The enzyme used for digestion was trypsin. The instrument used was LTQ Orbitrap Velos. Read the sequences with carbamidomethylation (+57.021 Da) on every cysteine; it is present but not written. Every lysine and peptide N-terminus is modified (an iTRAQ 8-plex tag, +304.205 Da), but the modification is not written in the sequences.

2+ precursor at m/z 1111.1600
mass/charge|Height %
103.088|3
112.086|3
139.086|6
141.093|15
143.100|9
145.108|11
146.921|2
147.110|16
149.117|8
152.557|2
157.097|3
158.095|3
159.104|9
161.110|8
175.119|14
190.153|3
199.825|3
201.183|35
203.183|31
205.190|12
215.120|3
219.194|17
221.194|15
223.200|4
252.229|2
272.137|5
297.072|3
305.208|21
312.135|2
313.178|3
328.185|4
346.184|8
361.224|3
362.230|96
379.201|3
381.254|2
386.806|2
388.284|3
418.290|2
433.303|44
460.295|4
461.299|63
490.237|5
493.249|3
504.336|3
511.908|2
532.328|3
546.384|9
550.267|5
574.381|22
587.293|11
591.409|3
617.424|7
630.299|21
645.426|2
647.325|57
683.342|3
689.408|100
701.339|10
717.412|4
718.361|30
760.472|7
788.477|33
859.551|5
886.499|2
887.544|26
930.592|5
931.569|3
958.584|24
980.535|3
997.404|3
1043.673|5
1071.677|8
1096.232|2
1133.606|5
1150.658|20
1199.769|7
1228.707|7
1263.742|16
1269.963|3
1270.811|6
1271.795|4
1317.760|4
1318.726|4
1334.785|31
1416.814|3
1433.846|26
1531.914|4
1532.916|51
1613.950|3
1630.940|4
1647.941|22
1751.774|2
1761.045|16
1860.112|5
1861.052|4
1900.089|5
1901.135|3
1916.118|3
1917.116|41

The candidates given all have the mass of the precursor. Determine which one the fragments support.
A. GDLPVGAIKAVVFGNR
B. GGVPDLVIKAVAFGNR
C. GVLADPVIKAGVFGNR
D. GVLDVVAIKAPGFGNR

D; GVLDVVAIKAPGFGNR. In terms of matched b and y ions, the counts are 5 for A, 5 for B, 10 for C and 22 for D.

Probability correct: 0.99
Assigned peaks:
112.09  R-NH3 immonium
158.10  y1-NH3
175.12  y1
272.14  y2-NH3
328.19  internal VLD
346.18  y3
362.23  b1
433.30  a2
461.30  b2
493.25  y4
546.38  a3
550.27  y5
574.38  b3
617.42  internal AIK
630.30  y6-NH3
647.33  y6
689.41  b4
701.34  y7-NH3
718.36  y7
788.48  b5
859.55  a6
887.54  b6
930.59  a7
958.58  b7
1043.67  a8
1071.68  b8
1150.66  y8
1263.74  y9
1317.76  y10-NH3
1334.79  y10
1416.81  y11-NH3
1433.85  y11
1532.92  y12
1630.94  y13-NH3
1647.94  y13
1761.05  y14
1860.11  y15
1916.12  b14-NH3